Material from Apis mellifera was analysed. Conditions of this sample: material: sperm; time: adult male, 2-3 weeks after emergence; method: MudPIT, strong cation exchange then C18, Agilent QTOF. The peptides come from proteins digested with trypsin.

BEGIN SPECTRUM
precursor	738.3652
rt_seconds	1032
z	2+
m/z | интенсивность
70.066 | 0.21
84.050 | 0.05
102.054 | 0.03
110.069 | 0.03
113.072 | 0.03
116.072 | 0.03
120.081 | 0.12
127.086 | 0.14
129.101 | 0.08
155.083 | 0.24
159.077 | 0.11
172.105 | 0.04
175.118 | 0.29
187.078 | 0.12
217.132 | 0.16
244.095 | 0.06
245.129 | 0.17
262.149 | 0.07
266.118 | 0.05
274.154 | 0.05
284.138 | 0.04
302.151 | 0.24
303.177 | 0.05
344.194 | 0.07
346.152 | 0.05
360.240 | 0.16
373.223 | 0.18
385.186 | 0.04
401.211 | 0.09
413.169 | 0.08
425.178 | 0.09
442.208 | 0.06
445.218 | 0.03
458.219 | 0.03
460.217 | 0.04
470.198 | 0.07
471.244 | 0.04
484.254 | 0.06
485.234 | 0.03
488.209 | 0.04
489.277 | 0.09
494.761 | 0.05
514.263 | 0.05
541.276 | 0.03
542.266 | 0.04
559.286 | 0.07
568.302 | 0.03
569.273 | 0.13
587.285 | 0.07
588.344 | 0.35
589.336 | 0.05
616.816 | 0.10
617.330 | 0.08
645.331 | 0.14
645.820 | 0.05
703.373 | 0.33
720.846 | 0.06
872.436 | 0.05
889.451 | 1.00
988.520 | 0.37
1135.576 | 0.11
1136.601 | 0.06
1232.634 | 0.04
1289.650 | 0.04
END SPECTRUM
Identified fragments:
70.066 → P immonium
102.054 → E immonium
120.081 → F immonium
127.086 → GP-CO internal
155.083 → GP internal
159.077 → a2+
175.118 → y1+
187.078 → b2+
217.132 → PF-CO internal
244.095 → b3+
245.129 → PF internal
302.151 → GPF internal
344.194 → PFV internal
360.240 → y3+
401.211 → GPFV internal
445.218 → y7++
460.217 → a5+
470.198 → b5-H2O+
488.209 → b5+
489.277 → y4+
494.761 → y8++
559.286 → y9-H2O++
568.302 → y9++
569.273 → b6-H2O+
587.285 → b6+
588.344 → y5+
616.816 → y10++
645.331 → y11++
703.373 → y6+
872.436 → y7-NH3+
889.451 → y7+
988.520 → y8+
1135.576 → y9+
1232.634 → y10+
1289.650 → y11+
First choice: GEGPFVWDVEGKR
Match probability: 0.99
Elemental formula: C67H98N18O20 | Error: -3.1 ppm | Protein: Ornithine aminotransferase, mitochondrial (410582, A0A7M7IW91) | Residues: 54-66 | Measured neutral mass: 1474.716 Da